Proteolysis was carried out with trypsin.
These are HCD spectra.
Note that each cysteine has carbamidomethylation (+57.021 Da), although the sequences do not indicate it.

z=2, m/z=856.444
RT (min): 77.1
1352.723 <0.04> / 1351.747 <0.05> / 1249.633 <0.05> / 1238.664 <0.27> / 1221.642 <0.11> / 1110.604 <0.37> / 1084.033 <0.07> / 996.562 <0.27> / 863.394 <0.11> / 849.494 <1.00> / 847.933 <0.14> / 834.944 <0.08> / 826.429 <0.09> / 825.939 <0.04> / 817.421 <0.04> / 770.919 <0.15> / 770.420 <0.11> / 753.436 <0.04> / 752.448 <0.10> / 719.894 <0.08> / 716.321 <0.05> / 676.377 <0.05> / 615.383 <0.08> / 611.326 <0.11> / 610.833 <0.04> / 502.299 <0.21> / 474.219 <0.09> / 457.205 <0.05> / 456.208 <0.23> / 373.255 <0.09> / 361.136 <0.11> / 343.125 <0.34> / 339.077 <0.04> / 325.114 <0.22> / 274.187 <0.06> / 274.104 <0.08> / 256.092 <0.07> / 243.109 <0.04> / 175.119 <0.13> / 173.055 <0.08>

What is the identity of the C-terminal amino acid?
That is arginine (R).

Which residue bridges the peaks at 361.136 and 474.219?
The interval measures 113.083 and matches leucine or isoleucine (L/I), residue mass 113.084.

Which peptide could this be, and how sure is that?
{"[+43.0058]-ETSLQNFPHIEVVR": "very high"}

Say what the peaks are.
173.055: b1, 175.119: y1, 243.109: int. QN, 256.092: b2-H2O, 274.104: b2, 274.187: y2, 343.125: b3-H2O, 361.136: b3, 373.255: y3, 456.208: b4-H2O, 474.219: b4, 502.299: y4, 610.833: y10-H2O²⁺, 611.326: y10-NH3²⁺, 615.383: y5, 676.377: y11²⁺, 716.321: b6, 719.894: y12²⁺, 752.448: y6, 770.420: y13²⁺, 770.919: y13²⁺+i, 847.933: p-NH3²⁺, 849.494: y7, 863.394: b7, 996.562: y8, 1110.604: y9, 1221.642: y10-NH3, 1238.664: y10, 1351.747: y11

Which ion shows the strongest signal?
For m/z 849.494, the assignment is y7: the last 7 residues (PHIEVVR), charge 1+.